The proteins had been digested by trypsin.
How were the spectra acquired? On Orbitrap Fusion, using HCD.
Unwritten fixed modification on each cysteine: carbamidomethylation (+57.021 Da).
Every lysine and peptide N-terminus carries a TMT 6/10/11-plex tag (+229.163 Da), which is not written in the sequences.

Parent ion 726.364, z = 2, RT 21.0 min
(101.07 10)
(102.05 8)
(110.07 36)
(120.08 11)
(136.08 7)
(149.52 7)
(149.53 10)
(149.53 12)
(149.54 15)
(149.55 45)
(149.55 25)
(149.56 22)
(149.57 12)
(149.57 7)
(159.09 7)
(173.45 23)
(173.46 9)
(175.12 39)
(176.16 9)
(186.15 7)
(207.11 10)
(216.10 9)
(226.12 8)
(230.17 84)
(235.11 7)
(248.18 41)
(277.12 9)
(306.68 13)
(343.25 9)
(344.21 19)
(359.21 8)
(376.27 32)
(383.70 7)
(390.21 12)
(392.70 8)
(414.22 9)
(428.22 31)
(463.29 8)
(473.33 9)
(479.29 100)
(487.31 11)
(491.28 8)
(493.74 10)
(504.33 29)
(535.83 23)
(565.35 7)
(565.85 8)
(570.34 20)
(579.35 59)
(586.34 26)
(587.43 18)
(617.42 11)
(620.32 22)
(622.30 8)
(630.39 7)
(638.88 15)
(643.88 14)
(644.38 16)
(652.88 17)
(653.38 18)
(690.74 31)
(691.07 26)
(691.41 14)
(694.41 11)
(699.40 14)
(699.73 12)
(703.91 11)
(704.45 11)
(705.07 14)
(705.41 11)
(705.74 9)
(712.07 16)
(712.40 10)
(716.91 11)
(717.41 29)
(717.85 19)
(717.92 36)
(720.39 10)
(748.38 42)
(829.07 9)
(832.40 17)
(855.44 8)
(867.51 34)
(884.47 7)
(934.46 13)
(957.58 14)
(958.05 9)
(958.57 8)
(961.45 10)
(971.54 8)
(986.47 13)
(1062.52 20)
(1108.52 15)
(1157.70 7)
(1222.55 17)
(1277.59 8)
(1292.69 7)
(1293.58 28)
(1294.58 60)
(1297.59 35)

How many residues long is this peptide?
9 amino acid residues.

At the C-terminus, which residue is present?
R, arginine.

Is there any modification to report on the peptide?
The answer is no.

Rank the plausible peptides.
NFEQWQSQR (confidence 99%)

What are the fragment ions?
| m/z | ion |
|---|---|
| 101.07 | imm. Q |
| 102.05 | imm. E |
| 120.08 | imm. F |
| 159.09 | imm. W |
| 175.12 | y1 |
| 230.17 | tag ion |
| 344.21 | b1 |
| 390.21 | y3 |
| 463.29 | a2 |
| 491.28 | b2 |
| 620.32 | b3 |
| 717.85 | precursor-NH3++ |
| 748.38 | b4 |
| 832.40 | y6 |
| 934.46 | b5 |
| 961.45 | y7 |
| 1062.52 | b6 |
| 1108.52 | y8 |
| 1277.59 | b8 |

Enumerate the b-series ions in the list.
b1, b2, b3, b4, b5, b6 and b8.